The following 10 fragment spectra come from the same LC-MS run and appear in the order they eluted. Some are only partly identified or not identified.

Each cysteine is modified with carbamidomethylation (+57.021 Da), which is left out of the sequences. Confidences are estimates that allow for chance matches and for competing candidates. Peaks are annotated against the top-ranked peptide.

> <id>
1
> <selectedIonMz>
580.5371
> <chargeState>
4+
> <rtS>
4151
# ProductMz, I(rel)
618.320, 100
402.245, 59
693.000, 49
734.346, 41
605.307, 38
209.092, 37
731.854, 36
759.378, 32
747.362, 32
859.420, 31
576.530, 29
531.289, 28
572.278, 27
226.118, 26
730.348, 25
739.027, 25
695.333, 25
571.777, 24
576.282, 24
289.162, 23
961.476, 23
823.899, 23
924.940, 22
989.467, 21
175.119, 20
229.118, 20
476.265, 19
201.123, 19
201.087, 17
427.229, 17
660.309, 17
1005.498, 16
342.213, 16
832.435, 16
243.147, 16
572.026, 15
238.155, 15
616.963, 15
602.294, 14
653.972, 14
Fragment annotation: none made
Candidates: unassigned

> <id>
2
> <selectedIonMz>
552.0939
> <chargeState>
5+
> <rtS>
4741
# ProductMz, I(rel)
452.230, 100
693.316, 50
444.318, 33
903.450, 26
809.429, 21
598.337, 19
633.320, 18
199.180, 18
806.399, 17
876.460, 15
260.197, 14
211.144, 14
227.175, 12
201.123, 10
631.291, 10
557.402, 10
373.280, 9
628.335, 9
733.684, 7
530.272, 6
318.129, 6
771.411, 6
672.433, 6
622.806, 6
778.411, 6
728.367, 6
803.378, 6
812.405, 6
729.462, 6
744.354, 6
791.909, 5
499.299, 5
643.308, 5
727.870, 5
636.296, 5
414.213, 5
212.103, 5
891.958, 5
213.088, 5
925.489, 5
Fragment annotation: y2 260.20 | y3 373.28 | y4 444.32 | y5 557.40 | b10++ 622.81 | b16+++ 633.32 | b5 643.31 | y6 672.43 | b12++ 727.87 | b12++ 13C 728.37 | y7 729.46 | b19+++ 733.68 | b6 744.35 | b13++ 791.91 | b15++ 891.96
Candidates:
1) IREDETKEDKPIQSLDEGDIALLK selected as M+1, probability 0.99
Mods: none; Matched intensity: 27%; Cleavages seen: 13 of 23; From protein: 26S proteasome regulatory subunit 7 (NEMVEDRAFT_v1g189255, A7SFJ3); Location: 12-35

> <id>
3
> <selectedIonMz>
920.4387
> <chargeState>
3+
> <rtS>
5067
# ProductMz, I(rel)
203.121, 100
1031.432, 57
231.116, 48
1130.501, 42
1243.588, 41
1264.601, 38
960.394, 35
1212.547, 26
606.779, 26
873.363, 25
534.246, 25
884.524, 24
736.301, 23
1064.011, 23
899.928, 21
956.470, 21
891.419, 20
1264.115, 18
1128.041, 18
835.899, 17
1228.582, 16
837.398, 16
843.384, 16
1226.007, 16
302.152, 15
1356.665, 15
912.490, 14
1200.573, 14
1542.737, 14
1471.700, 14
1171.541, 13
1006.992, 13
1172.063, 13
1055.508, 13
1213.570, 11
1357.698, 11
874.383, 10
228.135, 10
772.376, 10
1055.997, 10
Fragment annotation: a2 203.12 | int VAG 228.14 | b2 231.12 | b3 302.15 | y4 534.25 | y6 736.30 | y15++ 835.90 | y7 873.36 | y16-NH3++ 891.42 | y16++ 899.93 | y17++ 956.47 | y8 960.39 | y18++ 1006.99 | y9 1031.43 | y19-NH3++ 1055.51 | y19++ 1064.01 | y21++ 1128.04 | y10 1130.50 | y24++ 1228.58 | y11 1243.59 | y25++ 1264.12 | y12 1356.67 | y13 1471.70 | y14 1542.74
Candidates:
1) MVAGGSGANTLQQADLLVASHSDCQAR selected as M+2, probability 0.99
Mods: only the fixed ones; Matched intensity: 71%; Cleavages seen: 18 of 26; From protein: Peptidase S1 domain-containing protein (NEMVEDRAFT_v1g129447, A7SS64); Location: 141-167

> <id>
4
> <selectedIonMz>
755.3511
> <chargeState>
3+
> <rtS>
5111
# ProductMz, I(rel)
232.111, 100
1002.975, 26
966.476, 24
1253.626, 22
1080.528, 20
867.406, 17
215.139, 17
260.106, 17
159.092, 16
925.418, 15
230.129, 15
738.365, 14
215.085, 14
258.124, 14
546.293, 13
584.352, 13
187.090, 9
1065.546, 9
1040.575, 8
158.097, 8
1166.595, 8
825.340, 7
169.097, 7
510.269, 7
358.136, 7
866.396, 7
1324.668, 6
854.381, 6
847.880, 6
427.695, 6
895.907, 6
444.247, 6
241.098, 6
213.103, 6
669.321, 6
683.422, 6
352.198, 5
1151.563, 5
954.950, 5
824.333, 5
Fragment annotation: imm(W) 159.09 | int AP 169.10 | y2 215.14 | a2 232.11 | b2 260.11 | y3 352.20 | y5 510.27 | y19++ 1002.98 | y10 1080.53 | y11 1151.56
Candidates:
1) CVPTLSCGTHAPGWMVGTHPV, probability 0.90
Mods: only the fixed ones; Mass error: -1.0 ppm; Matched intensity: 43%; Cleavages seen: 6 of 20; From protein: UMOD/GP2/OIT3-like D8C domain-containing protein (NEMVEDRAFT_v1g147667, A7T6B6); Location: 5-25

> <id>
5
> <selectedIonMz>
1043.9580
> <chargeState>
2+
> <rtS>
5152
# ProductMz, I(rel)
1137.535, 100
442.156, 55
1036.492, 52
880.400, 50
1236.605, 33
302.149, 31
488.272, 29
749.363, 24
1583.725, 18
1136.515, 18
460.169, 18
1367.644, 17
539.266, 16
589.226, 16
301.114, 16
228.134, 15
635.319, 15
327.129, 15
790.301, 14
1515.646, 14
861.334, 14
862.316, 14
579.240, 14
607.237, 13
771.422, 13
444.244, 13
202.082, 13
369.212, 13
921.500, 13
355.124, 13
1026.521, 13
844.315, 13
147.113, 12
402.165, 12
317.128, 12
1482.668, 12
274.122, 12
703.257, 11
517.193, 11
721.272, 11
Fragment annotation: y1 147.11 | int NGE 301.11 | b3 317.13 | y5 635.32 | y6 749.36 | y7 880.40 | y9 1036.49 | y10 1137.54 | y11 1236.61 | y12 1367.64 | y13 1482.67 | y14 1583.73
Candidates:
1) MANGETDMVTGVMNCQSIK selected as M+1, probability 0.99
Mods: only the fixed ones; Matched intensity: 44%; Cleavages seen: 11 of 18; From protein: Uncharacterized protein (NEMVEDRAFT_v1g88221, A7RNI7); Location: 363-381

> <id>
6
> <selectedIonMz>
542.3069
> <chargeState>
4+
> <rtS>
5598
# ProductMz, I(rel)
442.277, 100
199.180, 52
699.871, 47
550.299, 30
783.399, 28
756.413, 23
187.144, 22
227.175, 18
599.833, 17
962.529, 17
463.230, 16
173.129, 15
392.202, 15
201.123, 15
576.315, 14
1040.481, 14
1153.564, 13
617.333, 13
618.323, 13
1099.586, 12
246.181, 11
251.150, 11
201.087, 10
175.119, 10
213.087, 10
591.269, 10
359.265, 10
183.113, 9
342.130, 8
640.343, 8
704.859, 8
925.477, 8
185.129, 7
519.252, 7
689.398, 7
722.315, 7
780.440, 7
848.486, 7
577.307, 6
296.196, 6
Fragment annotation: a2 173.13 | y1 175.12 | b2-H2O 183.11 | b2 201.12 | b3-H2O 296.20 | int PED 342.13 | y7++ 392.20 | y4 442.28 | int PDIH 463.23 | int PDIHI 576.32 | y16+++ 617.33 | int PDIHII 689.40 | y7 783.40
Candidates:
1) VTIPDIHIISYKPEDPGIR selected as M+3, probability 0.85
2) something else, probability 0.15
Mods: none; Matched intensity: 39%; Cleavages seen: 5 of 18; From protein: Dystroglycan 1 (NEMVEDRAFT_v1g244701, A7SEJ5); Location: 1345-1363

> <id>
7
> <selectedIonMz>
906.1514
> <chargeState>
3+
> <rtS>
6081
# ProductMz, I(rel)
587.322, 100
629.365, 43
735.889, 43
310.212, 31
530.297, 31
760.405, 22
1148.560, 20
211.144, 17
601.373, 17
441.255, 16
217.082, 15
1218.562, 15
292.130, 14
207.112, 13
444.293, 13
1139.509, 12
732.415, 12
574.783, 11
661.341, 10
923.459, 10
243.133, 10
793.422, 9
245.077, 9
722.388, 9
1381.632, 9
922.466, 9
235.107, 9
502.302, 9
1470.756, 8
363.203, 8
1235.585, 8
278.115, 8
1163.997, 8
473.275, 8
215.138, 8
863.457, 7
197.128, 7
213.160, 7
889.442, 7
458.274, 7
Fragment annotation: none made
Candidates: no peptide assigned

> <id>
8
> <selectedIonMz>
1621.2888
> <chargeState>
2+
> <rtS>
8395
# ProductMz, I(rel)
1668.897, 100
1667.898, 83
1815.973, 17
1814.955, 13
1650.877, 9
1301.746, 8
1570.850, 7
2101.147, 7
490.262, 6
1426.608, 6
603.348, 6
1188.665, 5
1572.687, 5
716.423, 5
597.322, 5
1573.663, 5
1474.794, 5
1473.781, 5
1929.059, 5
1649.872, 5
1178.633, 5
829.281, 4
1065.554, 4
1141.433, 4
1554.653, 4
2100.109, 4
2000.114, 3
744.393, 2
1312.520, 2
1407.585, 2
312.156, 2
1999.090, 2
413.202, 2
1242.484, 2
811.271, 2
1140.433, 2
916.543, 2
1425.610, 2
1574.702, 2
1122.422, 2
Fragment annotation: int PDV 312.16 | int PDVT 413.20 | y4 490.26 | int PDVTAL 597.32 | y5 603.35 | y6 716.42 | b7-H2O 811.27 | b7 829.28 | y8 916.54 | b10-H2O 1122.42 | b10 1140.43 | b10 13C 1141.43 | y12 1188.67 | y13 1301.75 | b12 1312.52 | b13-H2O 1407.59 | b13 1425.61 | b13 13C 1426.61 | y15 1473.78 | y15 13C 1474.79 | b14-H2O 1554.65 | y16 1570.85 | b14 1572.69 | y17-H2O 1649.87 | y17-NH3 1650.88 | y17 1667.90 | y17 13C 1668.90 | y18 1814.96 | y18 13C 1815.97 | y20 1999.09 | y21 2100.11
Candidates:
1) AFDDYGCPDVTALFPPGDIGGASSLIINQTK selected as M+2, probability 0.90
Mods: only the fixed ones; Matched intensity: 90%; Cleavages seen: 14 of 30; From protein: Uncharacterized protein (NEMVEDRAFT_v1g206996, A7S577); Location: 104-134

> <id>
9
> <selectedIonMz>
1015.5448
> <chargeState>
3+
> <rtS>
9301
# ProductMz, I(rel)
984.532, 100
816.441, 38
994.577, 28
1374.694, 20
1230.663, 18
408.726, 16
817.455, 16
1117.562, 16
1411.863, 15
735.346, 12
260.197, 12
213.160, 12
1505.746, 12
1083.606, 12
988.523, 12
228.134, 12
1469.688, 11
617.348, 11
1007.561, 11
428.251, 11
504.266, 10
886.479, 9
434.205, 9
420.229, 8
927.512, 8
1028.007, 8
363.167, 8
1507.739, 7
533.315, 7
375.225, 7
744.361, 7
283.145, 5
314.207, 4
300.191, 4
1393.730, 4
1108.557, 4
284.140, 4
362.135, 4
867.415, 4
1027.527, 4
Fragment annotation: y2 260.20 | b3 300.19 | y3 375.23 | b4 428.25 | y4 504.27 | y5 617.35 | y13-H2O++ 744.36 | b9 927.51 | y8 988.52 | y9 1117.56 | y10 1230.66 | y12 1374.69 | y13 1505.75
Candidates:
1) SLVQIETGVKPLSSVMGSLEEEILEDIK selected as M+1, probability 0.90
Mods: none; Matched intensity: 28%; Cleavages seen: 12 of 27; From protein: Actin-related protein 10 (NEMVEDRAFT_v1g51191, A7S805); Location: 178-205

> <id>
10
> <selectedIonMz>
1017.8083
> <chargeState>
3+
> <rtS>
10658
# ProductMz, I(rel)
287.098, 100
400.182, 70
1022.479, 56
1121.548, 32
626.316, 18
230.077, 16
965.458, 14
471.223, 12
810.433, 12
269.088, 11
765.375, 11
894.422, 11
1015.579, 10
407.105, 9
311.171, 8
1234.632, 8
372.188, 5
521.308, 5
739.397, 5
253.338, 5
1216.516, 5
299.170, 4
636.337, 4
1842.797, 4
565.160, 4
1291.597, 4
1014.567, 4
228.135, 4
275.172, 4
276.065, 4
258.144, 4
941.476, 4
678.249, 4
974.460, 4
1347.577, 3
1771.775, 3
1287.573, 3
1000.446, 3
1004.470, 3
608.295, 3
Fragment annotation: int VQ 228.14 | b2 230.08 | y2-NH3 258.14 | b3-H2O 269.09 | y2 275.17 | int CD 276.07 | b3 287.10 | int GGLA 299.17 | int PVN 311.17 | a4 372.19 | b4 400.18 | int MCD 407.11 | b5 471.22 | y4 521.31 | int PVNSLD 626.32 | y5 636.34 | y6 765.38 | y7 894.42 | y8 965.46 | y9-H2O 1004.47 | y9 1022.48 | y10 1121.55 | y11 1234.63 | y15 1771.78 | y16 1842.80
Candidates:
1) (carb)-EGGLAPVNSLDIAMCDMIVGAEEDFVQK, probability 0.90
Mods: carbamylation on the N-terminus; Mass error: -0.1 ppm; Matched intensity: 85%; Cleavages seen: 15 of 27; From protein: Glutathione transferase (NEMVEDRAFT_v1g179696, A7RMA1); Location: 77-104

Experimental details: The sample material stems from Nematostella vectensis. Eggs dejellied with cysteine; lysis in 8 M urea/ammonium bicarbonate, DTT/iodoacetamide, trypsin digestion, C18 StageTip desalting; nanoUHPLC 180-min gradient on 50 cm PepMap C18, Q Exactive Plus, data-dependent top-15 HCD. Digestion: trypsin. Fragmentation type: HCD.